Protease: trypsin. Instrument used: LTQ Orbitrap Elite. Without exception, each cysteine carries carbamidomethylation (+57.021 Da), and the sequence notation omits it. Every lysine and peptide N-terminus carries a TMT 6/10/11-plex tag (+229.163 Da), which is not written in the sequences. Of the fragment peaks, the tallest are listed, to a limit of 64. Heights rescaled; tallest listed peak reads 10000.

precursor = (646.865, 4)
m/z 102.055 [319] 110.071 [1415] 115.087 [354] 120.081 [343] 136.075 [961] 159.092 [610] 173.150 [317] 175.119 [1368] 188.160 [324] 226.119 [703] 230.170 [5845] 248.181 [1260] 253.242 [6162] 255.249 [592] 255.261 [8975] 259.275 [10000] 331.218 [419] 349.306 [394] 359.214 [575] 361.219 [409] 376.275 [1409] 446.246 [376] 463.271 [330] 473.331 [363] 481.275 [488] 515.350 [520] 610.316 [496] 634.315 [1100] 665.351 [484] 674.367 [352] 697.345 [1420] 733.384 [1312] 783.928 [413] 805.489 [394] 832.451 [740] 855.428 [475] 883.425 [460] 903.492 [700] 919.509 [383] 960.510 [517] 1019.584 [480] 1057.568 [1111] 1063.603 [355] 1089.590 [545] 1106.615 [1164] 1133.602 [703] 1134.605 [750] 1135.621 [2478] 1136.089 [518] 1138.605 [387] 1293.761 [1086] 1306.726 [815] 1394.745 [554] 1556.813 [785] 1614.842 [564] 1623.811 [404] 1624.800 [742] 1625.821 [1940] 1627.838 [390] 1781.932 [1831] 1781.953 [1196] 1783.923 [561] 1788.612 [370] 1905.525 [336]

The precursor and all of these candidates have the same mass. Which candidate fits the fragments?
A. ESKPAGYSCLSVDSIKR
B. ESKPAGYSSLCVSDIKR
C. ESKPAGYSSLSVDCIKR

Candidate C: ESKPAGYSSLSVDCIKR.

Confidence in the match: 99%
Peak annotations: 102.055 imm E | 136.075 imm Y | 175.119 y1+ | 230.170 cleaved tag | 331.218 a1+ | 359.214 b1+ | 446.246 b2+ | 515.350 y2-NH3+ | 674.367 b9-H2O++ | 805.489 y4+ | 903.492 y5-NH3+ | 1019.584 y6+ | 1089.590 y7-NH3+ | 1106.615 y7+ | 1306.726 y9+ | 1556.813 y11+ | 1781.932 y14+